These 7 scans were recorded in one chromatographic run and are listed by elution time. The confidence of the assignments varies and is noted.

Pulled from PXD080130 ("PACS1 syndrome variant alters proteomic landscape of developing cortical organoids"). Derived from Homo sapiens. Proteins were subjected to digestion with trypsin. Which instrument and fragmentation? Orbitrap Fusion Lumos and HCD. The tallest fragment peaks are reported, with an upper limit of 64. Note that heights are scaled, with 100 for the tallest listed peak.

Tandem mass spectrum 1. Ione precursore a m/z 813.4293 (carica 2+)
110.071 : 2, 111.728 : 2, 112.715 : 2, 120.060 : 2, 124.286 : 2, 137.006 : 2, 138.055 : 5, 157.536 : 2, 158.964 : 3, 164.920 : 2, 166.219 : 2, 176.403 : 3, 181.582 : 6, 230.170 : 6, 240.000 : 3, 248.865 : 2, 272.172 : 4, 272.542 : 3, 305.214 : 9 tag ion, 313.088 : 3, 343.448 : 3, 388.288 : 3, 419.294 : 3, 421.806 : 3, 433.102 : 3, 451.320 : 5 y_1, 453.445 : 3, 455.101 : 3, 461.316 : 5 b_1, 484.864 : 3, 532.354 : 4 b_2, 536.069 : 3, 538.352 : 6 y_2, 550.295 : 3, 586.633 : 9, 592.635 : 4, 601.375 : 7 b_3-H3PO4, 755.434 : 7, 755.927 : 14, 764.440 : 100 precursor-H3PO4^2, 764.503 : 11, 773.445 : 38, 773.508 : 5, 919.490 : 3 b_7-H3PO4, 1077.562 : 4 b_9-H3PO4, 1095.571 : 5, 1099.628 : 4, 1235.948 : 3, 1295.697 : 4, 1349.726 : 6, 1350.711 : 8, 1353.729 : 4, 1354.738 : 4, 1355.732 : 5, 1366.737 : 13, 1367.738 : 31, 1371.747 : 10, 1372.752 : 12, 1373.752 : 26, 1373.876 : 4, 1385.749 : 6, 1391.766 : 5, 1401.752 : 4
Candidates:
#1 [TMTpro]-RAS[Phospho]SSGSASK[TMTpro] - 0.45
#2 [TMTpro]-RASSS[Phospho]GSASK[TMTpro] - 0.15
#3 [TMTpro]-RASS[Phospho]SGSASK[TMTpro] - 0.15
#4 [TMTpro]-RASSSGS[Phospho]ASK[TMTpro] - 0.10
#5 none of these - 0.15

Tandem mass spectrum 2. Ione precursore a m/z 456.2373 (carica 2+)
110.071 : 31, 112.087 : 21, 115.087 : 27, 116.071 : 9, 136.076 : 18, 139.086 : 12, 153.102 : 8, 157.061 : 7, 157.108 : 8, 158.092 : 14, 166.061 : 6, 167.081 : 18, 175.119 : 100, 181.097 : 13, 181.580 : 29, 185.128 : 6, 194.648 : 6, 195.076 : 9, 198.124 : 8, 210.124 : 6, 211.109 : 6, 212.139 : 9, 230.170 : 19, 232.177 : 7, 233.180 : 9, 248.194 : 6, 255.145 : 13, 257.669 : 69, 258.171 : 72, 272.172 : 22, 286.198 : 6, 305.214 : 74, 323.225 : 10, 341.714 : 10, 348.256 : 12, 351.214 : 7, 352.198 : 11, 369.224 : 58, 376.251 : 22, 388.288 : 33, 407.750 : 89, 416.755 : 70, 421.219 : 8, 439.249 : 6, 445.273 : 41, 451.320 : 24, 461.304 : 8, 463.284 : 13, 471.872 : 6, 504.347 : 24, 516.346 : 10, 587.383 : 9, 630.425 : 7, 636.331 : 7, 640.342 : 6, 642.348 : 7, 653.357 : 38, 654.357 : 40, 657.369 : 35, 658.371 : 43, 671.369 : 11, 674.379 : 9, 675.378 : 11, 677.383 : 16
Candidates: no reliable match

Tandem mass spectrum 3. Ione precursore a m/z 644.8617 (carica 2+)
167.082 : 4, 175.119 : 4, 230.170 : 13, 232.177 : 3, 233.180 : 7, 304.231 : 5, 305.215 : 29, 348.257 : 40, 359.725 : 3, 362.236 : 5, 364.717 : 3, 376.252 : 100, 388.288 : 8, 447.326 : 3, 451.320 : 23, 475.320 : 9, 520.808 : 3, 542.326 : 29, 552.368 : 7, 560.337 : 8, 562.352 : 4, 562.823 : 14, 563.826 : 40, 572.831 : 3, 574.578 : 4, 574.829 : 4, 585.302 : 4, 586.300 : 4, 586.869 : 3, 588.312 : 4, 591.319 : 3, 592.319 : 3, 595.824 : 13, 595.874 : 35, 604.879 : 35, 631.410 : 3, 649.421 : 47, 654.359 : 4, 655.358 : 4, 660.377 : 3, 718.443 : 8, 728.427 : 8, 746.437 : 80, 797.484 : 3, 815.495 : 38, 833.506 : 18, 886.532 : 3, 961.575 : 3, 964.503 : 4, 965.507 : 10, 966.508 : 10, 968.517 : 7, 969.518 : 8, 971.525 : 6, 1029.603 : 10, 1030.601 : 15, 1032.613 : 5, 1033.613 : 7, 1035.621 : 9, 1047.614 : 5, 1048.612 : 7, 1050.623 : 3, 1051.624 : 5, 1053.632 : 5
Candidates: not identified

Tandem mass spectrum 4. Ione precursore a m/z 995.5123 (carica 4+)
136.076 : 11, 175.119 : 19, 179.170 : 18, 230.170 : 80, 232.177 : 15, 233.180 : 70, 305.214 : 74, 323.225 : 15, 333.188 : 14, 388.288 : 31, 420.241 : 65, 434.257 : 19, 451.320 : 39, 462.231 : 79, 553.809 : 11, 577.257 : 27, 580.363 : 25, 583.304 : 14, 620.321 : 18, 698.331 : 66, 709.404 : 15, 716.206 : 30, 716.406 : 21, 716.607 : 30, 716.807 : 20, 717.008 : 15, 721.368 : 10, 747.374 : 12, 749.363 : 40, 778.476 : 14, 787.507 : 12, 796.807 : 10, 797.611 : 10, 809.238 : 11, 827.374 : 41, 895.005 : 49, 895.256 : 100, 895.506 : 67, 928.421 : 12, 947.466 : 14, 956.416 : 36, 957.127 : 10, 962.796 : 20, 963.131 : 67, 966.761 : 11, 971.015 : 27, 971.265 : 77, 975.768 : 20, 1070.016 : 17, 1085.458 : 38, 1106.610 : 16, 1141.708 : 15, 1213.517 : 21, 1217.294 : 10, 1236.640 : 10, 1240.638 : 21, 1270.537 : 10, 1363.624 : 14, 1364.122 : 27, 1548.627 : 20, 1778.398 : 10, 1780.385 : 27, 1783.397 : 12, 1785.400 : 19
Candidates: not identified

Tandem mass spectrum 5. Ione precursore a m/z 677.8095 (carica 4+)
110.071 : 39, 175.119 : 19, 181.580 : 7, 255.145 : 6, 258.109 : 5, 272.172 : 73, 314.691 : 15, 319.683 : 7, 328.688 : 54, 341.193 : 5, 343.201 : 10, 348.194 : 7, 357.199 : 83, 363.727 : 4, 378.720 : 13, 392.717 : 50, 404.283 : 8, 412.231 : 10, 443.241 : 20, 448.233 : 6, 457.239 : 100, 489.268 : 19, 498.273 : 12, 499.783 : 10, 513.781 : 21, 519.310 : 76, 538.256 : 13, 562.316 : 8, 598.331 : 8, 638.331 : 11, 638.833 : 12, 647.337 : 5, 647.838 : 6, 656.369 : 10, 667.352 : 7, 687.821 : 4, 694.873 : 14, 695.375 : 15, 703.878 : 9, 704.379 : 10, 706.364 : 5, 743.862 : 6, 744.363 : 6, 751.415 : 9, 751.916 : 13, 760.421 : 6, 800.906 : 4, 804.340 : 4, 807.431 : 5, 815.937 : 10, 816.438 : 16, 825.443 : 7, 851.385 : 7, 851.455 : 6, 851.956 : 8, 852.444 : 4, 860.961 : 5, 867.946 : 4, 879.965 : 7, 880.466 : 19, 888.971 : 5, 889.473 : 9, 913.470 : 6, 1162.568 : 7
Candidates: not identified

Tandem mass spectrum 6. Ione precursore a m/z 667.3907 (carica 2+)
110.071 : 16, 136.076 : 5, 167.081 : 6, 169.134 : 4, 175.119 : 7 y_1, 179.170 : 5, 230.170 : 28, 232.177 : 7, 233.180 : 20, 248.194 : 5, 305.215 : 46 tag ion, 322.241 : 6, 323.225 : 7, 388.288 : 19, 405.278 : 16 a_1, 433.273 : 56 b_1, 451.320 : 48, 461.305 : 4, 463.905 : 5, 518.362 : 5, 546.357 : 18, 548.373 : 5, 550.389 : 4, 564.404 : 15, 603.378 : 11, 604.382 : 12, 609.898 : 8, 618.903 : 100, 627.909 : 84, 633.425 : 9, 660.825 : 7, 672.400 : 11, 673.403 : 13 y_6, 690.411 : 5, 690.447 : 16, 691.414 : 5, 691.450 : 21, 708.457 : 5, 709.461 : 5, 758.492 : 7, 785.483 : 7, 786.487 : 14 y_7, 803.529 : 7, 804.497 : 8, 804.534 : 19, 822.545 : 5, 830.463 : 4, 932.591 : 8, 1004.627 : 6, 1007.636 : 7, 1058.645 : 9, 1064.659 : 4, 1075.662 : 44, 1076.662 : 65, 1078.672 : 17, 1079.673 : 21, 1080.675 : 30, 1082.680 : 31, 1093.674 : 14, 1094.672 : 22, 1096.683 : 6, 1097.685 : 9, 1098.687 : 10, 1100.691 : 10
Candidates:
#1 [TMTpro]-QDLTVQGIR - 0.50
#2 none of these - 0.50

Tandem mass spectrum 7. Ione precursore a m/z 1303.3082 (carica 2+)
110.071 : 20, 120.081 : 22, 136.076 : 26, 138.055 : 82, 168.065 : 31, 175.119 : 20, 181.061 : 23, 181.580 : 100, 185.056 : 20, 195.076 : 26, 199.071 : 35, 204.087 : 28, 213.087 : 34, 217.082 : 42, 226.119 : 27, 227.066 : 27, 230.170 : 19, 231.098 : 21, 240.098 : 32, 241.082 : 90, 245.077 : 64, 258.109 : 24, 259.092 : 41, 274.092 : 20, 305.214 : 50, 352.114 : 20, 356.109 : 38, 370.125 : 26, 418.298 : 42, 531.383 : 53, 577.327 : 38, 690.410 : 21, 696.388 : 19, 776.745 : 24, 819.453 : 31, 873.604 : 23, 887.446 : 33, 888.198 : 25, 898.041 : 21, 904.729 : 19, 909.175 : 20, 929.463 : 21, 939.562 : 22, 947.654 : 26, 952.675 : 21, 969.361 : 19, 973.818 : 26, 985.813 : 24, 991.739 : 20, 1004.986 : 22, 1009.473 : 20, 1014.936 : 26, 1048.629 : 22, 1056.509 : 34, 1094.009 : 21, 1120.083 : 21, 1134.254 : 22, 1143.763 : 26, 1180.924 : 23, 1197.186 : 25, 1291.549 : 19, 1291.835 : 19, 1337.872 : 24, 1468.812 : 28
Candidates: no peptide assigned